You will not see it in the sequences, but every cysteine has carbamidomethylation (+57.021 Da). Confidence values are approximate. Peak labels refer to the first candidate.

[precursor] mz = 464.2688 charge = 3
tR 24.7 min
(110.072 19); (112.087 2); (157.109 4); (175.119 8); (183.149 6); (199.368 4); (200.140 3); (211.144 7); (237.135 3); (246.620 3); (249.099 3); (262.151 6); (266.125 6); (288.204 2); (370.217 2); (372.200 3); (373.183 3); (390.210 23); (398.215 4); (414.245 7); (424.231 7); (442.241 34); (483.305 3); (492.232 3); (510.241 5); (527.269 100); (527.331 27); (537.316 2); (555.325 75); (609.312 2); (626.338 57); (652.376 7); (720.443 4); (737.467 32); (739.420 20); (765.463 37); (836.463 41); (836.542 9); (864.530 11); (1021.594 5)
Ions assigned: 175.119 y1 +R; 262.151 y2 +S; 390.210 y3 +Q; 527.269 y4 +H; 626.338 y5 +V; 739.420 y6 +L; 370.217 y6^2+; 442.241 b4; 555.325 b5 +I; 652.376 b6 +P; 765.463 b7 +L; 864.530 b8 +V; 157.109 y1-H2O; 372.200 y3-H2O; 373.183 y3-NH3; 510.241 y4-NH3; 609.312 y5-NH3; 237.135 b2-NH3; 424.231 b4-H2O; 537.316 b5-H2O; 414.245 a4; 527.331 a5; 737.467 a7; 183.149 int(IP-CO); 211.144 int(IP); 266.125 int(HQ); 110.072 H immonium; 112.087 R-NH3 immonium
Best hit: RPSTIPLVHQSR (confidence 0.99)
Calculated mass: 1389.7841 Da; Precursor error: +0.4 ppm; Intensity explained: 86%; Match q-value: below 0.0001; Precursor neutral mass: 1389.785 Da; Residues the ladder does not order: R1-T4

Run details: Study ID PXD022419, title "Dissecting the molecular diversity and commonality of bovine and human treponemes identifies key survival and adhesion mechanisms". Sample details: organism: Treponema phagedenis; material: cell pellet. Proteins were cut into peptides with trypsin. The measurements were made on Q Exactive.